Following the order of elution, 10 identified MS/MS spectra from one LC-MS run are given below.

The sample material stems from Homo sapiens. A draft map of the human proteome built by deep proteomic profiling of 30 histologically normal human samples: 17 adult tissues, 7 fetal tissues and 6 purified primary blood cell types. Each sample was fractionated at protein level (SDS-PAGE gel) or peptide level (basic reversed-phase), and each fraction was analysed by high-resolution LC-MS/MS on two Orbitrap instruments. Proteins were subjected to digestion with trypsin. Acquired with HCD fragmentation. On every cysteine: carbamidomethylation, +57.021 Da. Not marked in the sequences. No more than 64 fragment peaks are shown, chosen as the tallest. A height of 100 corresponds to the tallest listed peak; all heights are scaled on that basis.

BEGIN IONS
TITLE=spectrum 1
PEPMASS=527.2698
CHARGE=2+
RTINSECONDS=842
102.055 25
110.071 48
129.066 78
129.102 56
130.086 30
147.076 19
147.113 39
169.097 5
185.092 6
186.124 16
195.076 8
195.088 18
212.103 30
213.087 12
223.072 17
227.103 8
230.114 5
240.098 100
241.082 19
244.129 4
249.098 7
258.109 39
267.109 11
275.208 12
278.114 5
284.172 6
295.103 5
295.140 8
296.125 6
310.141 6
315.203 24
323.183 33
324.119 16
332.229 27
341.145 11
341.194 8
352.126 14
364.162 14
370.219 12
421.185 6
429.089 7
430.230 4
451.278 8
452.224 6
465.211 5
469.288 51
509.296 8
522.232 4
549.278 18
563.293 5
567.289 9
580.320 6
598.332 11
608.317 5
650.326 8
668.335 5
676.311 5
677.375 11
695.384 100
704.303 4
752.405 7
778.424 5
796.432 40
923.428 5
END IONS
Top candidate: EQTPEHGKK (confidence 99%)
Monoisotopic mass: 1052.5251 Da | Precursor mass error: -0.0 ppm | Matched intensity: 71% | Protein: Ribosomal L1 domain-containing protein 1 (RSL1D1, O76021) | Precursor neutral mass: 1052.525 Da
Fragment annotation:
240.098: b2-18
695.384: y6
129.102: y1-18
469.288: y4
110.071: imm H
796.432: y7
258.109: b2
147.113: y1
323.183: HGK internal
130.086: y1-17
332.229: y3
102.055: a1
315.203: y3-17
241.082: b2-17
195.088: HG internal
549.278: PEHGK internal
186.124: GK internal
364.162: PEH internal
275.208: y2
677.375: y6-18
341.145: b3-18
267.109: EH internal
598.332: y5
451.278: y4-18
227.103: PE internal
249.098: EH-18 internal
421.185: PEHG internal
580.320: y5-18
452.224: EHGK internal
778.424: y7-18
230.114: a2
465.211: TPEH internal
704.303: b6-18

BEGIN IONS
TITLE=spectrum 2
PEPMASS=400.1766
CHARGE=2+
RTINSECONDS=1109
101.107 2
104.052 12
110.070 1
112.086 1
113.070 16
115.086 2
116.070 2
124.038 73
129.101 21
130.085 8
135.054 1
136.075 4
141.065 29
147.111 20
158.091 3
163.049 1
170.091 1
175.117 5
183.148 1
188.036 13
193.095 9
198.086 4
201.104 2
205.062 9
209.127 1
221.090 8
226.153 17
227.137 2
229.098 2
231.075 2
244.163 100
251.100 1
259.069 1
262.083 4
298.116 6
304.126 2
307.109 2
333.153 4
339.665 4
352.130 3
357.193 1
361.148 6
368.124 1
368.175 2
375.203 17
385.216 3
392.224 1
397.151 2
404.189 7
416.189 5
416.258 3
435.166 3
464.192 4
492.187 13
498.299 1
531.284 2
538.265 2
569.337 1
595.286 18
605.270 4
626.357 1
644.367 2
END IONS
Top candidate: GM(+15.99)GYMPK (confidence 99%)
Monoisotopic mass: 798.3404 Da | Precursor mass error: -2.2 ppm | Matched intensity: 59% | Precursor neutral mass: 798.339 Da
Fragment annotation:
244.163: y2
141.065: b2-64
129.101: y1-18
147.111: y1
595.286: y5
226.153: y2-18
375.203: y3
492.187: b5-64
104.052: imm M
205.062: b2
130.085: y1-17
361.148: b4-64
136.075: imm Y
198.086: b3-64
262.083: b3
352.130: GYM internal
538.265: y4
227.137: y2-17
101.107: imm K
368.175: p-64^2+
368.124: M(+15.99)GY internal
357.193: y3-18

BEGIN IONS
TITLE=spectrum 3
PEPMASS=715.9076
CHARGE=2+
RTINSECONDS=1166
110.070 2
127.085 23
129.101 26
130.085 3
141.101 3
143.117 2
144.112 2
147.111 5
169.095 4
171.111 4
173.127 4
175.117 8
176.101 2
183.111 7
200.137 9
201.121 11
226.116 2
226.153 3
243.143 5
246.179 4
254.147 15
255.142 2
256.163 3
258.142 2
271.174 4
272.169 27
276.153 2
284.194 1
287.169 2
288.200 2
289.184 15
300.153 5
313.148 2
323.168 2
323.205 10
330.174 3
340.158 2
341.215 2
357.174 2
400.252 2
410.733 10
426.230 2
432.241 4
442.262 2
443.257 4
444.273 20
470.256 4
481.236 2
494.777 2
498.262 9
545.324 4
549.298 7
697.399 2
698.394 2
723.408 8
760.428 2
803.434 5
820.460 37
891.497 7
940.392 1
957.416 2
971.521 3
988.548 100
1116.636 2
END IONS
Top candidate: (+43.01)-LSAKPAPPKPEPR (confidence 98%)
Monoisotopic mass: 1429.8041 Da | Precursor mass error: -2.4 ppm | Matched intensity: 63% | Protein: High mobility group nucleosome-binding domain-containing protein 4 (HMGN4, O00479) | Precursor neutral mass: 1429.801 Da
Fragment annotation:
988.548: y9
820.460: y7
272.169: y2
129.101: a1
410.733: y7^2+
323.205: PPK internal
498.262: y4
200.137: AK internal
175.117: y1
723.408: y6
891.497: y8
549.298: PPKPE internal
803.434: y7-17
169.095: PA internal
443.257: b4
971.521: y9-17
226.153: KP internal
141.101: PA-28 internal
287.169: a3
1116.636: y10
255.142: y2-17
494.777: y9^2+
426.230: b4-17
481.236: y4-17
226.116: b2-18

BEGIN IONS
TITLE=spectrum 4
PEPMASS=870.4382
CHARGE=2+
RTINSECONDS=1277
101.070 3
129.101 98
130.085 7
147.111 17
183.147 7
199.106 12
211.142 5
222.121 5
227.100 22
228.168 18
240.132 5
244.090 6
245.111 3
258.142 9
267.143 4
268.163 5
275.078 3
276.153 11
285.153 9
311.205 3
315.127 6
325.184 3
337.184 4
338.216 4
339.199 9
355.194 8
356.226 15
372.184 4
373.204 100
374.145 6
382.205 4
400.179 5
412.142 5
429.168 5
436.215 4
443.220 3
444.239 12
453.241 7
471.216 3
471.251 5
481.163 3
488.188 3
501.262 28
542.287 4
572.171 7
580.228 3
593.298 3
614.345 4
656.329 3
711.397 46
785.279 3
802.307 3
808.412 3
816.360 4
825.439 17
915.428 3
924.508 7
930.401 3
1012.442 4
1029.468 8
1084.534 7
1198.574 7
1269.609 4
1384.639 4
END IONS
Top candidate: VKQDANCVNPLGAPEK (confidence 99%)
Monoisotopic mass: 1738.8672 Da | Precursor mass error: -3.1 ppm | Matched intensity: 88% | Protein: Receptor-type tyrosine-protein phosphatase C (PTPRC, P08575) | Precursor neutral mass: 1738.862 Da
Fragment annotation:
373.204: y3
129.101: y1-18
711.397: y7
501.262: y5
227.100: PE internal
228.168: b2
825.439: y8
147.111: y1
356.226: b3
444.239: y4
199.106: PE-28 internal
276.153: y2
339.199: b3-17
258.142: y2-18
355.194: y3-18
1029.468: b9
453.241: b4-18
924.508: y9
1084.534: y10
1198.574: y11
130.085: y1-17
244.090: QD internal
374.145: NCV internal
315.127: QDA internal
471.251: b4
268.163: PLG internal
429.168: QDAN internal
211.142: b2-17
614.345: y6
1269.609: y12
816.360: b7
1012.442: b9-17
372.184: KQD internal
382.205: NPLG internal
338.216: b3-18
542.287: b5
1384.639: y13
275.078: NC internal
443.220: KQDA internal
325.184: NPL internal
101.070: imm Q
915.428: b8
488.188: NCVN internal
656.329: b6
808.412: y8-17

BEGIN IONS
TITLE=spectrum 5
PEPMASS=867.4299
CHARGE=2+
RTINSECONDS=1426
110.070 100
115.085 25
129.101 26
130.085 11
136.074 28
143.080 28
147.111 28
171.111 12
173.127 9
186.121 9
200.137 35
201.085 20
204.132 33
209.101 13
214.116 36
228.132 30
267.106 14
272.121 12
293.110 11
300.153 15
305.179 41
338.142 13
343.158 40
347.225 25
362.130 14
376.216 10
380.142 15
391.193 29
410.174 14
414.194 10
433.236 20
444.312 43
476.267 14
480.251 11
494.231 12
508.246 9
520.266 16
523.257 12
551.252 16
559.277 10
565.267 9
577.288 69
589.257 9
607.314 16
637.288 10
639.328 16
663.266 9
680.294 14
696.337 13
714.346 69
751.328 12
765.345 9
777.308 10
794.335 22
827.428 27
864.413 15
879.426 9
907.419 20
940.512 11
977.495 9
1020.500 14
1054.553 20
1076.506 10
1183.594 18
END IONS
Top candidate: (+43.01)-VAEAHENIIHGSGATGK (confidence 99%)
Monoisotopic mass: 1732.8493 Da | Precursor mass error: -2.3 ppm | Matched intensity: 71% | Protein: Quinone oxidoreductase (CRYZ, Q08257) | Precursor neutral mass: 1732.845 Da
Fragment annotation:
110.070: imm H
714.346: y8
577.288: y7
305.179: y3
343.158: b3
214.116: b2
200.137: NI-28 internal
204.132: y2
228.132: NI internal
143.080: b1
147.111: y1
827.428: y9
129.101: y1-18
115.085: a1
794.335: b7
201.085: AE internal
1054.553: y11
433.236: y5
907.419: b8
1183.594: y12
520.266: y6
551.252: b5
1020.500: b9
267.106: HE internal
680.294: b6
696.337: y8-18
338.142: EAH internal
209.101: AH internal
523.257: a5
494.231: HENI internal
272.121: AEA internal
940.512: y10
130.085: y1-17
777.308: b7-17
376.216: y4
414.194: b4
559.277: y7-18
879.426: a8
186.121: a2

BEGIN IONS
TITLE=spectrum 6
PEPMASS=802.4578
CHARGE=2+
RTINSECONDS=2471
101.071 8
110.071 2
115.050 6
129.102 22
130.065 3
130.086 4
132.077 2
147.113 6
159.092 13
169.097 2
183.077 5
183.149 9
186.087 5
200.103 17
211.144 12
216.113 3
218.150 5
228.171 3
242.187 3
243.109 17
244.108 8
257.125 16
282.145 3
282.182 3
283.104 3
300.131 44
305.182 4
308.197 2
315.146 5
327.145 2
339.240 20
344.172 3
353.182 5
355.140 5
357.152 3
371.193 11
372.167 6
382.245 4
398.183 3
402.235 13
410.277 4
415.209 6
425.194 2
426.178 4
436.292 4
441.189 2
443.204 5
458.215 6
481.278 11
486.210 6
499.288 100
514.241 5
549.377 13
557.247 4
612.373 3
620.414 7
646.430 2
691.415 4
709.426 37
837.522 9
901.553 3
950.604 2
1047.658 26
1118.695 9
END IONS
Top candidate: (+43.01)-AQGWAPLKPLPPSAK (confidence 99%)
Monoisotopic mass: 1602.8882 Da | Precursor mass error: +8.0 ppm | Matched intensity: 82% | Protein: Copine-1 (CPNE1, Q99829) | Precursor neutral mass: 1602.901 Da
Fragment annotation:
499.288: y5
300.131: b3
709.426: y7
1047.658: y10
129.102: y1-18
339.240: PLK internal
243.109: b2
159.092: imm W
549.377: PLKPL internal
402.235: y4
211.144: PL internal
481.278: y5-18
183.149: PL-28 internal
837.522: y8
1118.695: y11
101.071: imm Q
244.108: GW internal
486.210: b4
458.215: a4
147.113: y1
115.050: b1
372.167: QGW internal
186.087: QG internal
443.204: QGWA internal
218.150: y2
315.146: GWA internal
353.182: PPSA internal
436.292: PLKP internal
130.086: y1-17
410.277: APLK internal
557.247: b5
305.182: y3
691.415: y7-18
283.104: b3-17
282.145: PPS internal
282.182: APL internal
242.187: LK internal
612.373: y6
216.113: GW-28 internal
169.097: AP internal
950.604: y9
646.430: PLKPLP internal
308.197: PLP internal

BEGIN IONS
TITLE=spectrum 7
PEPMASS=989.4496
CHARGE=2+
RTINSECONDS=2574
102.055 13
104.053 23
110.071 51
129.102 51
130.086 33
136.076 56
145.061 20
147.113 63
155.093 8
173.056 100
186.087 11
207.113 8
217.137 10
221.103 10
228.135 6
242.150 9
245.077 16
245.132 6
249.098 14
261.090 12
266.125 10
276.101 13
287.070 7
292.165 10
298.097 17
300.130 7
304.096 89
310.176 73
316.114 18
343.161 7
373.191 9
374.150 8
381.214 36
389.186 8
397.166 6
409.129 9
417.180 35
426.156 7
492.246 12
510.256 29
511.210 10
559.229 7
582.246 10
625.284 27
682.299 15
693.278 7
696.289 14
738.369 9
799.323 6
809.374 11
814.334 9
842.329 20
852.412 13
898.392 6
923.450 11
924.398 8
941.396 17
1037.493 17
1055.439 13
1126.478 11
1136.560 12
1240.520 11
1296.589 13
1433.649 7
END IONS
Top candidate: (+43.01)-EMIQHCVNANIDEAYK (confidence 99%)
Monoisotopic mass: 1976.8720 Da | Precursor mass error: +6.4 ppm | Matched intensity: 89% | Protein: Replication factor C subunit 2 (RFC2, P35250) | Precursor neutral mass: 1976.885 Da
Fragment annotation:
173.056: b1
304.096: b2
310.176: y2
147.113: y1
136.076: imm Y
110.071: imm H
129.102: y1-18
381.214: y3
417.180: b3
130.086: y1-17
510.256: y4
625.284: y5
104.053: imm M
842.329: b6
145.061: a1
316.114: DEA internal
1037.493: y9
298.097: HC internal
941.396: b7
245.077: DE internal
682.299: b5
852.412: y7
276.101: a2
1296.589: y11
102.055: imm E
1055.439: b8
492.246: y4-18
1136.560: y10
923.450: y8
186.087: NA internal
1240.520: b10
1126.478: b9
217.137: MI-28 internal
292.165: y2-18
511.210: HCVN internal
266.125: QH internal
242.150: IQ internal
738.369: y6
814.334: a6
373.191: MIQ internal
374.150: CVN internal
389.186: a3
343.161: NID internal
300.130: NAN internal
426.156: QHC internal
1433.649: y12
245.132: MI internal
397.166: HCV internal
228.135: NI internal

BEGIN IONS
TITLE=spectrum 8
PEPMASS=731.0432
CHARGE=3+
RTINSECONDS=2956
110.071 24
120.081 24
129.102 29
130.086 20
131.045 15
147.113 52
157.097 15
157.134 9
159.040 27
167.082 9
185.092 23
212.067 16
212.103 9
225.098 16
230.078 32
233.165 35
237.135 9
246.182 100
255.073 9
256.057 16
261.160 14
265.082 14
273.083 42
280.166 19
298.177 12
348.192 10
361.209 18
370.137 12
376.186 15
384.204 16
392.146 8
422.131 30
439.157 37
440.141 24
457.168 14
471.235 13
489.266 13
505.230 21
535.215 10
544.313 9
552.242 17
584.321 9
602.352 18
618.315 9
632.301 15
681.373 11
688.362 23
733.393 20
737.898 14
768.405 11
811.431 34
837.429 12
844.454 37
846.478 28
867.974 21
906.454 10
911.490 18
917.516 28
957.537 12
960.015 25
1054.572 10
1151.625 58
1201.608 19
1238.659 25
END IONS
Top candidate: (+43.01)-DNPSIFVHSPHALMLQDVK (confidence 99%)
Monoisotopic mass: 2190.0892 Da | Precursor mass error: +8.5 ppm | Matched intensity: 78% | Protein: Lipopolysaccharide-responsive and beige-like anchor protein (LRBA, P50851) | Precursor neutral mass: 2190.108 Da
Fragment annotation:
246.182: y2
1151.625: y10
147.113: y1
273.083: b2
439.157: b4-18
233.165: IF-28 internal
811.431: y14^2+
129.102: y1-18
917.516: y8
846.478: y7
159.040: b1
1238.659: y11
960.015: y17^2+
120.081: imm F
110.071: imm H
440.141: b4-17
688.362: y12^2+
185.092: PS internal
867.974: y15^2+
733.393: y6
130.086: y1-17
280.166: PSI-18 internal
361.209: y3
911.490: y16^2+
602.352: y5
552.242: b5-18
384.204: FVH internal
225.098: HS internal
256.057: b2-17
131.045: a1
157.097: PS-28 internal
261.160: IF internal
457.168: b4
737.898: y13^2+
471.235: FVHS internal
489.266: y4
298.177: PSI internal
370.137: b3
681.373: PSIFVH internal
348.192: SIF internal
1054.572: y9
255.073: b2-18
237.135: VH internal
544.313: PSIFV internal
167.082: PS-18 internal
212.103: NP internal

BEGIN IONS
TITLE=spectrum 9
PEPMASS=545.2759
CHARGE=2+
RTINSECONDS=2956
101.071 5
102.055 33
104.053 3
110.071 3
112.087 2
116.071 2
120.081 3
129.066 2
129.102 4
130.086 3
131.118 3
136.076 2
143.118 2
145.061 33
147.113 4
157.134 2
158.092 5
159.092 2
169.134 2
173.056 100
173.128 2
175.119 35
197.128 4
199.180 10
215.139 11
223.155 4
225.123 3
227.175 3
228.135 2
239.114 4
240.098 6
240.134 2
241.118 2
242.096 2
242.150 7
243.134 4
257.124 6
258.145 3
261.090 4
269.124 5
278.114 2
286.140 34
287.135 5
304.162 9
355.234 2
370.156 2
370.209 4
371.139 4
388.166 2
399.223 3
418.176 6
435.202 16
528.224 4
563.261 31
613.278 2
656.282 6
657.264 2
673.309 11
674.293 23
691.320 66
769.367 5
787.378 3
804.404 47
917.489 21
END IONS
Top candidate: (+43.01)-ELLQQMER (confidence 99%)
Monoisotopic mass: 1088.5284 Da | Precursor mass error: +8.1 ppm | Matched intensity: 83% | Protein: Glutathione S-transferase LANCL1 (LANCL1, O43813) | Precursor neutral mass: 1088.537 Da
Fragment annotation:
173.056: b1
691.320: y5
804.404: y6
175.119: y1
286.140: b2
102.055: imm E
145.061: a1
563.261: y4
674.293: y5-17
917.489: y7
435.202: y3
673.309: y5-18
199.180: LL-28 internal
304.162: y2
242.150: LQ internal
257.124: QQ internal
418.176: y3-17
287.135: y2-17
158.092: y1-17
101.071: imm Q
370.209: LQQ internal
261.090: ME internal
258.145: a2
104.053: imm M
227.175: LL internal
399.223: b3
787.378: y6-17
112.087: imm R-17
355.234: LLQ internal
388.166: QQM internal

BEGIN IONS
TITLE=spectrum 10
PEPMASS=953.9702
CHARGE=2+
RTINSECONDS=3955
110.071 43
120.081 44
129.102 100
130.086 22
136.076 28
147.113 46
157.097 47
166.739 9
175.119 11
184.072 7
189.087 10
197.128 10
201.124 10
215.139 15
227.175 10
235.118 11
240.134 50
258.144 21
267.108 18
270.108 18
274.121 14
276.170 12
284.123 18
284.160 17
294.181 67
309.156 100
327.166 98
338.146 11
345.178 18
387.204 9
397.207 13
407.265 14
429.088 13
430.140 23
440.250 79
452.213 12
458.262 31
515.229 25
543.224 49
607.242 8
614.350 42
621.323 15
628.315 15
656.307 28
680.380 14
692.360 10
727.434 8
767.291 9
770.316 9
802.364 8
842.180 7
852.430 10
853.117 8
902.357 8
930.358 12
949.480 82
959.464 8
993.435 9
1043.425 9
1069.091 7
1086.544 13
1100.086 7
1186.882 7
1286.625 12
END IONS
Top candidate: (+43.01)-LTSLYAEHPGDCLIFK (confidence 99%)
Monoisotopic mass: 1905.9295 Da | Precursor mass error: -1.9 ppm | Matched intensity: 72% | Protein: Mitotic spindle assembly checkpoint protein MAD1 (MAD1L1, Q9Y6D9) | Precursor neutral mass: 1905.926 Da
Fragment annotation:
129.102: a1
327.166: b3-18
949.480: y8
440.250: b4-18
294.181: y2
240.134: b2-18
543.224: PGDCL internal
157.097: b1
147.113: y1
120.081: imm F
110.071: imm H
458.262: b4
656.307: PGDCLI internal
136.076: imm Y
430.140: PGDC internal
130.086: y1-17
258.144: b2
345.178: b3
267.108: EH internal
270.108: PGD internal
621.323: b5
680.380: y5
274.121: CL internal
407.265: y3
1086.544: y9
276.170: y2-18
1286.625: y11
338.146: AEH internal
235.118: HP internal
227.175: LI internal
852.430: y7
692.360: b6
201.124: SL internal
189.087: TS internal
387.204: CLI internal